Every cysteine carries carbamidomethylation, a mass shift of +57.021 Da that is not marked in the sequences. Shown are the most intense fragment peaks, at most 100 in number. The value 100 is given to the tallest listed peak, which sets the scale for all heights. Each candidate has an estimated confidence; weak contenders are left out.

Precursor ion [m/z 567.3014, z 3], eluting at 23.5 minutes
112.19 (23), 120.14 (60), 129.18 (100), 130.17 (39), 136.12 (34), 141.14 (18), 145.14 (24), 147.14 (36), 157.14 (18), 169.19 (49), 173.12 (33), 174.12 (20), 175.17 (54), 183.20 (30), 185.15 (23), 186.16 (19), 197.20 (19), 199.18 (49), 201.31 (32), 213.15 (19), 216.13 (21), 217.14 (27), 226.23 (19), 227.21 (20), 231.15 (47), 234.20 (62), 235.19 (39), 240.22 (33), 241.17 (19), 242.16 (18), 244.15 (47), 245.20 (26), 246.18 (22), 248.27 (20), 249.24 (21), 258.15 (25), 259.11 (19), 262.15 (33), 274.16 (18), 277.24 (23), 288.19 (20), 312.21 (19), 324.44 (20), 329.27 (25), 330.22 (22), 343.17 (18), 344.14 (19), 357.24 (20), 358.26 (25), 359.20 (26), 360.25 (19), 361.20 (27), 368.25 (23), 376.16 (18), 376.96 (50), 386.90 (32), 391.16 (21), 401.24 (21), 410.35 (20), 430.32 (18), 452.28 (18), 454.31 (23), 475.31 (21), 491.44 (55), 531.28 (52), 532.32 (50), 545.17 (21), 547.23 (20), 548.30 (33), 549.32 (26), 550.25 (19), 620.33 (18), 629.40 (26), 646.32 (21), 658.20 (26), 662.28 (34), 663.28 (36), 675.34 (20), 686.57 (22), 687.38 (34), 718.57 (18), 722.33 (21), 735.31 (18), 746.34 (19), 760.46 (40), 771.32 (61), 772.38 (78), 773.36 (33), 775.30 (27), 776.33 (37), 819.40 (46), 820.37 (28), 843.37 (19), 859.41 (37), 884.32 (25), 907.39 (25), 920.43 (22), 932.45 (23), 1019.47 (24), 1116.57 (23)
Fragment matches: 147.14 y1 +K, 248.27 y2 +T, 376.16 y3 +Q, 475.31 y4 +V, 722.33 y6 +W(+3.99)G, 819.40 y7 +P, 410.35 y7²⁺, 920.43 y8 +T, 1019.47 y9 +V, 1116.57 y10 +P, 262.15 b2 +NF, 129.18 y1-H2O, 358.26 y3-H2O, 359.20 y3-NH3, 244.15 b2-H2O, 234.20 a2, 663.28 b12²⁺ or b6-H2O, 120.14 imm(F), 820.37 y7 isotope
Ranking:
1. NFGKHPVTPW(+3.99)GVQTK: 90%
Mods: oxidation to kynurenine on W10
Formula: C78H118N22O21
Mass error: -1.1 ppm
Bonds covered: 10 of 14
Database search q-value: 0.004
Protein match: Large ribosomal subunit protein uL2 (rplB, P60424)
Protein positions: 239-253
Precursor neutral mass: 1698.882 Da

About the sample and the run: organism=Escherichia coli. Recorded for this sample: material: cell pellet; medium: Mueller-Hinton II broth; time: overnight culture. The proteins underwent trypsin digestion. Which instrument and fragmentation? Orbitrap Fusion Lumos and HCD. Low-resolution MS/MS; allow 0.5 m/z on fragment masses.